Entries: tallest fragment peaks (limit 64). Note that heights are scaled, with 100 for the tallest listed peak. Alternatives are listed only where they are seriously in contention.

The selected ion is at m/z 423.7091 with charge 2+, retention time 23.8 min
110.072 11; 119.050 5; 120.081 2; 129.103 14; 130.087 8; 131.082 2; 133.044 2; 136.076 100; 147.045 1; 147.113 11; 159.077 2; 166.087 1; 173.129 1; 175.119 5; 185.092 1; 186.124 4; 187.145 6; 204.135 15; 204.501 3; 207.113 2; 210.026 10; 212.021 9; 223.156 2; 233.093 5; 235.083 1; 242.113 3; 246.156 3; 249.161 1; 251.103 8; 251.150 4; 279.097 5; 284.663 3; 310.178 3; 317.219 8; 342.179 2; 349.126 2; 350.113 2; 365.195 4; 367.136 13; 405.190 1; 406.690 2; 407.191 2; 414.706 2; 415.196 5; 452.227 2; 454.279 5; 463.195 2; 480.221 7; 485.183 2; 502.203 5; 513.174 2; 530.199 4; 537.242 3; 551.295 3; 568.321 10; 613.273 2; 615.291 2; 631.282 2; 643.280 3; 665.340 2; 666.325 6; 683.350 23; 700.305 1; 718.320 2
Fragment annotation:
147.113,y1
204.135,y2
317.219,y3
454.279,y4
568.321,y5
284.663,y5++
683.350,y6
342.179,y6++
279.097,b2
530.199,b4
643.280,b5
700.305,b6
129.103,y1-H2O
130.087,y1-NH3
186.124,y2-H2O
551.295,y5-NH3
665.340,y6-H2O
666.325,y6-NH3
513.174,b4-NH3
251.103,a2
502.203,a4
615.291,a5
414.706,p-H2O++
415.196,p-NH3++
223.156,internal-HL-CO
251.150,internal-HL
365.195,internal-NHL
367.136,internal-DNH
480.221,internal-DNHL
110.072,imm(H)
136.076,imm(Y)
Sequence: YDNHLGK
Match confidence: 0.99
Next best: nothing close
Modified residues: none
Chemical formula: C37H55N11O12
Calculated mass: 845.4032 Da
Intensity explained: 76%
Species: Homo sapiens
Termini: one end was not made by the enzyme

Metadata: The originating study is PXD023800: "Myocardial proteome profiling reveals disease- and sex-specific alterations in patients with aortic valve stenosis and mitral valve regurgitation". The sample material stems from Homo sapiens. Sample details: run type: pooled QC; method: Q Exactive HF-X, label-free data-dependent acquisition, unfractionated. Enzymatic digestion was performed using trypsin. Fragmentation method: HCD.